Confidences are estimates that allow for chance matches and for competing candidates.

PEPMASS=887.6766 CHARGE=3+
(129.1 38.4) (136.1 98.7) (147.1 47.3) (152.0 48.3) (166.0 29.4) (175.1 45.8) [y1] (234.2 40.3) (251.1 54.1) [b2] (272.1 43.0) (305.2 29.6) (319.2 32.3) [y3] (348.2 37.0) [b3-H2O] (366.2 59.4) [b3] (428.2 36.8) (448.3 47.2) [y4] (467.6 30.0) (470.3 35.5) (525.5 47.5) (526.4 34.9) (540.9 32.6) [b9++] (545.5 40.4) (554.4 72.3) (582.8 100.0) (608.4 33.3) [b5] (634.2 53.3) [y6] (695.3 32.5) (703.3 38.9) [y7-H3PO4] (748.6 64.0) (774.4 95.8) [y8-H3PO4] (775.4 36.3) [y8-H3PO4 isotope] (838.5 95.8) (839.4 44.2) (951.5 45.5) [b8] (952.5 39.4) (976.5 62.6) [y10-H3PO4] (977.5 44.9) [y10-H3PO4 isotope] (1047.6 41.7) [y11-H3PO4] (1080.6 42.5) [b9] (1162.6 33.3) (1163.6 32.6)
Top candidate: IHDLEDDLEM(ox)SSDASDAS(ph)GEEGSR, probability 0.95
Calculated mass: 2660.0069 Da
Precursor error: +0.4 ppm
Protein match: General transcription factor IIF subunit 1 (Gtf2f1, Q3THK3)
Location: 207-230
Precursor neutral mass: 2660.008 Da

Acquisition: Taxonomy: Mus musculus. Measured on Orbitrap Fusion Lumos. The fragment scans are low resolution (about ±0.5 m/z).